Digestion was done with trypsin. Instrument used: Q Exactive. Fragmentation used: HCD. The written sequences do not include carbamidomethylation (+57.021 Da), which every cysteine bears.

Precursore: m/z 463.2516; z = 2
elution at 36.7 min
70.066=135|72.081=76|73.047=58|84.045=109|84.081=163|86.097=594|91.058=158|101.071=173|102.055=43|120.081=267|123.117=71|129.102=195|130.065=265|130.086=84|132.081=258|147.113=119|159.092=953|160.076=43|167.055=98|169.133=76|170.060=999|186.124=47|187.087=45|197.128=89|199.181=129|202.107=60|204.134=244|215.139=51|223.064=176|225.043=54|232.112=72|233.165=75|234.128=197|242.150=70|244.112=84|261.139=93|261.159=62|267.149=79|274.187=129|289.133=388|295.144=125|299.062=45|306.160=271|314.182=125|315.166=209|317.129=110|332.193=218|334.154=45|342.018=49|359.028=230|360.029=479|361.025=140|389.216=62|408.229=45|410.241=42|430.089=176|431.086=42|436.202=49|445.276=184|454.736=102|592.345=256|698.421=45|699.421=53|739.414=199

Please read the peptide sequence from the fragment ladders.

In neutral form, the 2+ precursor at m/z 463.2516 has a mass of 924.489 Da.

y fragments, read from the C-terminus, starting with one water and one proton (19.018):
y1 147.113: +128.095 = K
y2 204.134: +57.021 = G
y3 332.193: +128.059 = Q
y4 445.276: +113.083 = L/I
y5 592.345: +147.069 = F
y6 739.414: +147.069 = F
Beyond the last y ion, up to the whole peptide (MH+): 186.08 = W

The spectrum matches WFFLQGK, whose calculated mass is 924.486 Da. The ladders do not distinguish L from I.

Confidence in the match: 0.99
Explained peaks: 84.045 [immonium Q-NH3]; 84.081 [immonium K-NH3]; 86.097 [immonium L/I]; 101.071 [immonium Q]; 120.081 [immonium F]; 129.102 [y1-H2O]; 130.086 [y1-NH3]; 147.113 [y1]; 159.092 [immonium W]; 186.124 [y2-H2O]; 204.134 [y2]; 306.160 [a2]; 314.182 [y3-H2O]; 315.166 [y3-NH3]; 332.193 [y3]; 334.154 [b2]; 389.216 [internal FLQ]; 408.229 [internal FFL]; 445.276 [y4]; 454.736 [parent-NH3^2]; 592.345 [y5]; 739.414 [y6]